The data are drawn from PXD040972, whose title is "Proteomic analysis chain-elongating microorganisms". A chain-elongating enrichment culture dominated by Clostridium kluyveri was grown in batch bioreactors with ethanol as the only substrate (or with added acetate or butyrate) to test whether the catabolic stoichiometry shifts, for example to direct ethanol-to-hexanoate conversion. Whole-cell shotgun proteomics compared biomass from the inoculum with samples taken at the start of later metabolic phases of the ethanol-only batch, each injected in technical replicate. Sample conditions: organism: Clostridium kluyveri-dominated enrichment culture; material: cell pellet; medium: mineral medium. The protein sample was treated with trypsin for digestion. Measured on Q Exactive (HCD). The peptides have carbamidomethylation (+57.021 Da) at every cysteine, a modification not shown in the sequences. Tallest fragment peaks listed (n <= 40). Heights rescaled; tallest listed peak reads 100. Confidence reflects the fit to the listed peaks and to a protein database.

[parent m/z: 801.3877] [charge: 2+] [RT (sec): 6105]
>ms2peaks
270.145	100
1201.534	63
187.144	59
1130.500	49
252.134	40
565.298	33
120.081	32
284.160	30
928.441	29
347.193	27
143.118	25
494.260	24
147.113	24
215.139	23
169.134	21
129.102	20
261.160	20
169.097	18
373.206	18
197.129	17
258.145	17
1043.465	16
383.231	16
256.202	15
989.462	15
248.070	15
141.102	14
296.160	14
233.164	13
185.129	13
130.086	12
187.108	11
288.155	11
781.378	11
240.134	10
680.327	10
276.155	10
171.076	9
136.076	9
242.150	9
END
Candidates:
  VSTIASDFTDAFAEK - near certain
PTMs: none; Chemical formula: C71H108N16O26; Calculated mass: 1600.7621 Da; Error: -0.8 ppm; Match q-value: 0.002; Neutral mass: 1600.761 Da; Cleavage: one end was not made by the enzyme
Fragment ions:
y1 +K: 147.113
y2 +E: 276.155
y3 +A: 347.193
y4 +F: 494.260
y5 +A: 565.298
y6 +D: 680.327
y7 +T: 781.378
y8 +F: 928.441
y9 +D: 1043.465
y10 +S: 1130.500
y11 +A: 1201.534
b2 +VS: 187.108
b3 +T: 288.155
y1-H2O: 129.102
y1-NH3: 130.086
y2-H2O: 258.145
b2-H2O: 169.097
b3-H2O: 270.145
b4-H2O: 383.231
int(IA): 185.129
int(TI-CO): 187.144
int(TI-H2O): 197.129
int(TI): 215.139
int(STIA): 373.206
imm F: 120.081